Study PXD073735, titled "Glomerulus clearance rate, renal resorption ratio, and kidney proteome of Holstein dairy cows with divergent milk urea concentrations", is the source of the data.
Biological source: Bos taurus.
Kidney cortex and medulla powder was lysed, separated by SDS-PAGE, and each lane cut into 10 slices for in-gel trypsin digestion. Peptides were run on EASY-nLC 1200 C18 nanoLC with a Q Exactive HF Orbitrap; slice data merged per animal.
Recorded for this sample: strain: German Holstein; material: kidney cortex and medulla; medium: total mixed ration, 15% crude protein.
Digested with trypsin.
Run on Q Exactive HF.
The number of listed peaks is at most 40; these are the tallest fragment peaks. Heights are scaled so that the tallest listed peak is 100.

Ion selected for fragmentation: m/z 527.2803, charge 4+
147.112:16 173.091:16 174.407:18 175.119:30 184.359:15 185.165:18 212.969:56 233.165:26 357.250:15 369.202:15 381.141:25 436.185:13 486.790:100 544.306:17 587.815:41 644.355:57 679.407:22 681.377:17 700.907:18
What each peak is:
ion	m/z
y1 +K	147.112
y3 +PL	357.250
y6 +PPQ	679.407
y8++ +HR	486.790
y9++ +N(+0.98)	544.306
y10++ +S	587.815
y11++ +L	644.355
y12++ +L	700.907
int TA	173.091
Best candidate: EGETAAFLLSN(+0.98)HRPPQPLK, 85%
Modified residues: deamidation on N11; Molecular formula: C94H148N26O29; Cleavages seen: 8 of 18; Source protein: Carbonic anhydrase (CA13, G3MX64); Location: 235-253; Precursor neutral mass: 2105.092 Da; Residues whose order the peaks leave open: E1-F7, H12-R13, P14-Q16, P17-L18